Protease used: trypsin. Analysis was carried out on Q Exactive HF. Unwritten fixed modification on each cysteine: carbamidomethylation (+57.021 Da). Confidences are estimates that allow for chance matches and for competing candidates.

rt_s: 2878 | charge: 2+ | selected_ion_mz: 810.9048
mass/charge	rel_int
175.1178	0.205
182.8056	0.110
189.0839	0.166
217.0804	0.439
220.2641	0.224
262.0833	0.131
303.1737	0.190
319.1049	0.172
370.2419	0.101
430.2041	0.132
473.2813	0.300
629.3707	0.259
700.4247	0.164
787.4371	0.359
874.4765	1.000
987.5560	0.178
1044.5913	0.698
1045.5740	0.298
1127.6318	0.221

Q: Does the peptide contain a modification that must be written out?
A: Yes, it has oxidation on M5.

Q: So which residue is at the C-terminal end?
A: That is arginine (R).

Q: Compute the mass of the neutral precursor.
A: It is 1619.795 Da, since (m/z − 1.00728) × 2 gives that value.

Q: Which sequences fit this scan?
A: {"SEVNM[+15.9949]GLSSAGVAVQR": 0.99}

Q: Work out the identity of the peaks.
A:
* 175.1178 = y1
* 303.1737 = y2
* 473.2813 = y4
* 629.3707 = y6
* 787.4371 = y8
* 874.4765 = y9
* 987.5560 = y10
* 1044.5913 = y11
* 217.0804 = b2
* 189.0839 = a2
* 262.0833 = internal NM[+15.9949]
* 319.1049 = internal NM[+15.9949]G